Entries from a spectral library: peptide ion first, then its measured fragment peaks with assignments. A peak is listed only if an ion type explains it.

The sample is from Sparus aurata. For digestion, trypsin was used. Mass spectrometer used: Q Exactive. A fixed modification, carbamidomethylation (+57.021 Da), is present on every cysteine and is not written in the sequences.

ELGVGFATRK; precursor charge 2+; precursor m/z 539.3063
1. 84.05(12) E-H2O immonium
2. 84.08(13) K-NH3 immonium
3. 86.10(28) L/I immonium
4. 102.06(11) a1
5. 129.10(56) y1-H2O
6. 215.14(79) a2
7. 225.12(50) b2-H2O
8. 282.14(8) b3-H2O
9. 300.16(17) b3
10. 418.24(9) y8^2
11. 438.24(11) b5-H2O
12. 475.30(32) y4
13. 530.30(10) precursor-H2O^2
14. 622.37(22) y5
15. 662.36(10) y6-NH3
16. 679.39(100) y6
17. 778.46(14) y7
18. 835.48(35) y8
Match confidence: confident, 99%

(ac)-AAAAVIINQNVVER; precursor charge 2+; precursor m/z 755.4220
1. 175.12(11) y1
2. 185.09(42) b2
3. 256.13(88) b3
4. 327.17(100) b4
5. 426.23(54) b5
6. 539.32(10) b6
7. 616.34(13) y5
8. 858.44(50) y7
9. 971.52(50) y8
10. 1084.61(43) y9
11. 1183.67(17) y10
Match confidence: confident, 99%

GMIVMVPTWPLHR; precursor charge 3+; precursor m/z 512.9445
1. 110.07(13) H immonium
2. 159.09(43) W immonium
3. 161.07(32) a2
4. 171.11(13) int PT-CO
5. 175.12(22) y1
6. 181.10(12) int PT-H2O
7. 185.16(22) int IV-CO
8. 189.07(32) b2
9. 197.13(5) int VP
10. 199.11(15) int PT
11. 203.12(53) int VM-CO
12. 213.16(37) int IV
13. 231.12(37) int VM
14. 302.15(12) b3
15. 344.20(12) int MIV
16. 346.19(5) y5-NH3^2
17. 425.26(8) y3
18. 453.75(24) y7^2
19. 505.29(8) y4-NH3
20. 522.31(100) y4
21. 708.39(35) y5
22. 809.44(24) y6
23. 888.48(5) y7-H2O
24. 889.47(6) y7-NH3
25. 906.49(97) y7
26. 1005.55(10) y8
Match confidence: confident, 99%

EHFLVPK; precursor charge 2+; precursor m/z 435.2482
1. 70.07(72) P immonium
2. 72.08(75) V immonium
3. 84.05(12) E-H2O immonium
4. 84.08(33) K-NH3 immonium
5. 86.10(100) L/I immonium
6. 102.06(12) a1
7. 110.07(19) H immonium
8. 120.08(42) F immonium
9. 129.10(31) y1-H2O
10. 130.09(24) y1-NH3
11. 147.11(42) y1
12. 226.15(28) y2-H2O
13. 233.17(15) int FL-CO
14. 244.17(64) y2
15. 249.10(31) b2-H2O
16. 261.16(16) int FL
17. 267.11(44) b2
18. 396.17(23) b3-H2O
19. 414.18(29) b3
20. 603.39(13) y5
Match confidence: fairly confident, 85%